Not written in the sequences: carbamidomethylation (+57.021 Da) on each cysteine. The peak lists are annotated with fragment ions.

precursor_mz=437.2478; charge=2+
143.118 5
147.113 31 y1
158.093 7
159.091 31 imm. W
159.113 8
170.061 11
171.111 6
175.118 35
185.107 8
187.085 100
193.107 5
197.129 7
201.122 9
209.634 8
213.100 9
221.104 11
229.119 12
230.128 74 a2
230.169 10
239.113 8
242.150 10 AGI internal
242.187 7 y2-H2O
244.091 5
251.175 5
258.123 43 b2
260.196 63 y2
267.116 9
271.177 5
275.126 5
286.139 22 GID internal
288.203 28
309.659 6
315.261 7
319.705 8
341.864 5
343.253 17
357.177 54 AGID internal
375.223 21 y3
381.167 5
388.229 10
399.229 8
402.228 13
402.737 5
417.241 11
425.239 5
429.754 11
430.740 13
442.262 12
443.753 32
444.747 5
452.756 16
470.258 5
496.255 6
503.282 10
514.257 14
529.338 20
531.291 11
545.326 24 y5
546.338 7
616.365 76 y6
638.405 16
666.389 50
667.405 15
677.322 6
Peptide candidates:
- AWAGIDLK	very likely, 90%
Molecular formula: C41H64N10O11 | Calculated monoisotopic mass: 872.4756 Da | Explained intensity: 41% | Backbone bonds with an ion: 5 of 7 | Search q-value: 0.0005 | Taxon: Homo sapiens | Order not shown by the fragments: A1-W2, G4-I5

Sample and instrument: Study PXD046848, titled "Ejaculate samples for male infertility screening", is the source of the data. Sample from Homo sapiens. The protease used was trypsin. Instrument: Q Exactive HF.